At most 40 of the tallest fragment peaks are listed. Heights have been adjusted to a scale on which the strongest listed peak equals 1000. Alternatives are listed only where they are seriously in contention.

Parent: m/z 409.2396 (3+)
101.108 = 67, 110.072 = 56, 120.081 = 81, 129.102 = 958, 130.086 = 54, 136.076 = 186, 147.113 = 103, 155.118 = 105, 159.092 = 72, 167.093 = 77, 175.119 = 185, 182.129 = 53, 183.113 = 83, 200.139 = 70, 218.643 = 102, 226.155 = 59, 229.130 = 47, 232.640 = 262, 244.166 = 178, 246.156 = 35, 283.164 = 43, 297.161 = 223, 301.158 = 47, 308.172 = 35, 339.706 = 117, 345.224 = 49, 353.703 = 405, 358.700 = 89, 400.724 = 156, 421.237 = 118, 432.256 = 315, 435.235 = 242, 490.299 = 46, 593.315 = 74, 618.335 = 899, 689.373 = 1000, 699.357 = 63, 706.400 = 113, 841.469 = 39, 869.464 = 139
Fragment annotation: y1 at 147.11; y2 at 244.17; b3++ at 232.64; b4 at 593.32; b4++ at 297.16; b5 at 706.40; b5++ at 353.70; b6 at 869.46; b6++ at 435.24; y1-H2O at 129.10; y1-NH3 at 130.09; y2-H2O at 226.16; b5-NH3 at 689.37; a6 at 841.47; IH[Carbamidomethyl] internal at 308.17; immonium K at 101.11; immonium H at 110.07; immonium Y at 136.08
Peptide matches:
1) RIH[Carbamidomethyl]ELYLPK (likely)
2) [Carbamidomethyl]-RIHELYLPK (long shot)
Positional isomers that this scan does not fully resolve.

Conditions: Peptides were generated by digestion with trypsin. The experiment used Q Exactive HF-X as its mass spectrometer.